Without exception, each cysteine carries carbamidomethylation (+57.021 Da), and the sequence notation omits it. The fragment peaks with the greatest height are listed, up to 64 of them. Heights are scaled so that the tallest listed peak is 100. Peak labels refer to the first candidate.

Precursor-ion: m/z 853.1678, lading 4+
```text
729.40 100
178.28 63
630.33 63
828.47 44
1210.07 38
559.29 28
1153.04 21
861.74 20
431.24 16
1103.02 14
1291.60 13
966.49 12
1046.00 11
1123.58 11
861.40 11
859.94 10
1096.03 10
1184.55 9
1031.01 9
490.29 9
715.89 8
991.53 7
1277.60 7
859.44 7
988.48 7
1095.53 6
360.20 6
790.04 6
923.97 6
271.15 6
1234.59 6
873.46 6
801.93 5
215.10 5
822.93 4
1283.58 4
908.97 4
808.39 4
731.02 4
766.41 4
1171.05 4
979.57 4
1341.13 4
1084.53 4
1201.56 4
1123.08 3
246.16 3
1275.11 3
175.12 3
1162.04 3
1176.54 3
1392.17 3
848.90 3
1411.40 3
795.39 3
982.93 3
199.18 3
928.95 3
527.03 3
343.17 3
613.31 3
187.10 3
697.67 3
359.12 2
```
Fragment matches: [(729.40, "y7"), (630.33, "y6"), (828.47, "y8"), (1210.07, "b22++"), (559.29, "y5"), (1153.04, "b21++"), (861.74, "b23+++ M+1"), (431.24, "y4"), (1291.60, "b23++"), (966.49, "b18++"), (1123.58, "b11-NH3"), (861.40, "b23+++"), (1096.03, "b20++ M+1"), (1031.01, "b19++"), (991.53, "y9"), (1095.53, "b20++"), (360.20, "y3"), (873.46, "b16++"), (215.10, "b2"), (822.93, "b15++"), (908.97, "b17++"), (1341.13, "b24++"), (1201.56, "b22-NH3++"), (246.16, "y2"), (175.12, "y1"), (848.90, "precursor-NH3++++"), (343.17, "y3-NH3"), (613.31, "y6-NH3"), (359.12, "int EDN")]
Proposed sequence: VDPETGKVTGRIDYLTADEEDNYVVAQANAR
Confidence in the match: very strong
Alternative assignments: none
Modifications: none | Elemental formula: C145H229N41O54 | Precursor mass error: -0.4 ppm | Share of listed intensity explained: 66% | Bond coverage: 17 of 30 | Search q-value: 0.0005 | Neutral mass: 3408.642 Da

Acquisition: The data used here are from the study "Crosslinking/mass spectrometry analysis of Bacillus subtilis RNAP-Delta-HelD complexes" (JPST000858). Crosslinking mass spectrometry was used to probe how binding of the delta subunit and HelD reshapes Bacillus subtilis RNA polymerase. RNAP purified from a helD/rpoE deletion strain was assembled alone, with delta, with HelD, or with both. Each complex was crosslinked with sulfo-SDA and analysed unfractionated and as size-exclusion fractions enriched for crosslinked peptides. Conditions of this sample: organism: Bacillus subtilis; material: purified RNA polymerase complex; genotype: RNAP from helD and rpoE (delta) deletion strain; treatment: none (RNAP alone); extract: SEC-enriched crosslinked peptides; fraction: SEC fraction 5. Proteins were cut into peptides with trypsin. The data come from Orbitrap Fusion Lumos.